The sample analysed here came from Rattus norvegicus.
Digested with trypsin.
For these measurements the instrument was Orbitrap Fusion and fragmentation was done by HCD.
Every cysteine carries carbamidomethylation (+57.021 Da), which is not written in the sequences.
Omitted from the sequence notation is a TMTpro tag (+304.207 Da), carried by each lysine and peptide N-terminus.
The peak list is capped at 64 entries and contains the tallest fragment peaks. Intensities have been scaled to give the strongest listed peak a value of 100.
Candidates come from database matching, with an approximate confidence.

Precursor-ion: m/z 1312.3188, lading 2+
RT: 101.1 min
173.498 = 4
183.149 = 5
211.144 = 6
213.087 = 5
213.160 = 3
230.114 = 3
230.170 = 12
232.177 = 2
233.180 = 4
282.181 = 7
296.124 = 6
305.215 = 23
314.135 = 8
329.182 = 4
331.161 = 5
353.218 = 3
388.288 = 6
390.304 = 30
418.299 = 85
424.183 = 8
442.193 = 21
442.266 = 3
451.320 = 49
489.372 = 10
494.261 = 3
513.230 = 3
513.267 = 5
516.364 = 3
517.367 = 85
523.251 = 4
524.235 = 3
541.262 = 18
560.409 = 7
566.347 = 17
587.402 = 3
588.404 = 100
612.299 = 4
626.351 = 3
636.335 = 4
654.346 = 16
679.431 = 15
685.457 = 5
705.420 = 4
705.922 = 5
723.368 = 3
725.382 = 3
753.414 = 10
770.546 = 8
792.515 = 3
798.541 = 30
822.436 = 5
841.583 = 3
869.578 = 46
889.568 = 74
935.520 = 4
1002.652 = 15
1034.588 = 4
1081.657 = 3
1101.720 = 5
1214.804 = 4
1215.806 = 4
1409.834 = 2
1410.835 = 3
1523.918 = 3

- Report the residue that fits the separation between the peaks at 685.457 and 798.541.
  A residue mass of 113.084, that of leucine or isoleucine (L/I), matches the observed gap of 113.084.

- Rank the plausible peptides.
  LVAPLAPDTQVLVIPLLDK (near certain, 99%)

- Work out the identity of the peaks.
  183.149 -> int. PL-CO | 211.144 -> int. PL | 213.087 -> int. PD | 213.160 -> int. VL | 230.114 -> int. TQ | 282.181 -> int. APL | 296.124 -> int. PDT-H2O | 305.215 -> whole tag | 314.135 -> int. PDT | 329.182 -> int. TQV | 353.218 -> int. APLA | 390.304 -> a(1) | 418.299 -> b(1) | 442.193 -> int. PDTQ | 442.266 -> int. TQVL | 451.320 -> y(1) | 489.372 -> a(2) | 494.261 -> int. PLAPD | 517.367 -> b(2) | 541.262 -> int. PDTQV | 560.409 -> a(3) | 566.347 -> y(2) | 588.404 -> b(3) | 654.346 -> int. PDTQVL | 679.431 -> y(3) | 685.457 -> b(4) | 770.546 -> a(5) | 792.515 -> y(4) | 798.541 -> b(5) | 841.583 -> a(6) | 869.578 -> b(6) | 889.568 -> y(5) | 1002.652 -> y(6) | 1081.657 -> b(8) | 1101.720 -> y(7) | 1214.804 -> y(8) | 1215.806 -> y(8) isotope | 1409.834 -> b(11) | 1410.835 -> b(11) isotope